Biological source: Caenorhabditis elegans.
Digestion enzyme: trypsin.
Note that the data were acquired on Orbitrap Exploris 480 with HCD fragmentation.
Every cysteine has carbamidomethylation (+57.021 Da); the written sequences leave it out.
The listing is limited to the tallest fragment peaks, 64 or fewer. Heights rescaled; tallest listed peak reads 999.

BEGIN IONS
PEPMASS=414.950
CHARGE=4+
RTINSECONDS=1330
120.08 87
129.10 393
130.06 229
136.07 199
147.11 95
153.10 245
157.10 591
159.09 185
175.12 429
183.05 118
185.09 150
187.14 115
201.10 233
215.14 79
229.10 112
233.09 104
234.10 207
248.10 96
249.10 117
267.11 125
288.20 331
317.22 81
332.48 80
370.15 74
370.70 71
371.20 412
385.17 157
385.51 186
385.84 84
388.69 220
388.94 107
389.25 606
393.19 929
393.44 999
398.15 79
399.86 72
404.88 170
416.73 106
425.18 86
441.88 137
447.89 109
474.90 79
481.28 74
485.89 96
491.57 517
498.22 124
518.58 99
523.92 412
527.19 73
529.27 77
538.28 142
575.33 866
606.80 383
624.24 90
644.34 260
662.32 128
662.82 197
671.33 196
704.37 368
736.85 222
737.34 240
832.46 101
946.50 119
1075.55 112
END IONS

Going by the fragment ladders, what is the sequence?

Precursor at m/z 414.950 and 4+, hence neutral mass 1655.771 Da.

y ions, from the C-terminus, starting at water plus a proton (19.018):
y1 175.12: +156.10 = R
y2 288.20: +113.08 = L/I
y3 389.25: +101.05 = T
y4 575.33: +186.08 = W
y5 704.37: +129.04 = E
y6 832.46: +128.09 = K
y7 946.50: +114.04 = N
y8 1075.55: +129.05 = E
From the final y ion to the full peptide (MH+): 581.23 = a gap, not read here

The steps fix (581.23 Da)ENKEWTLR, where a mass stands for residues that they leave open. L is written for L/I.

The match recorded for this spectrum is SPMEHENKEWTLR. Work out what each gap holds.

- SPMEH: calculated 581.227, observed 581.23
Whole peptide: calculated 1655.773 Da, measured 1655.771.

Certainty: 99%
Fragment annotation: y_12++++ iso1 = 393.44 | y_12++++ = 393.19 | y_4 = 575.33 | y_3 = 389.25 | a_2 = 157.10 | y_11+++ = 491.57 | y_1 = 175.12 | y_12+++ = 523.92 | y_9++ = 606.80 | y_5 = 704.37 | y_2 = 288.20 | y_11++ iso1 = 737.34 | internal-PM-CO = 201.10 | y_11++ = 736.85 | y_10-H2O++ iso1 = 662.82 | y_10++ = 671.33 | imm. W = 159.09 | y_9+++ = 404.88 | b_2 = 185.09 | y_8++ = 538.28 | y_10-H2O++ = 662.32 | internal-EH = 267.11 | y_7 = 946.50 | internal-EH-H2O = 249.10 | internal-TL-CO = 187.14 | internal-PM = 229.10 | y_8 = 1075.55 | y_10+++ = 447.89 | y_6++ = 416.73 | y_6 = 832.46 | internal-PMEHE = 624.24 | internal-MEH = 398.15 | internal-TL = 215.14 | y_8-H2O++ = 529.27 | internal-MEHE = 527.19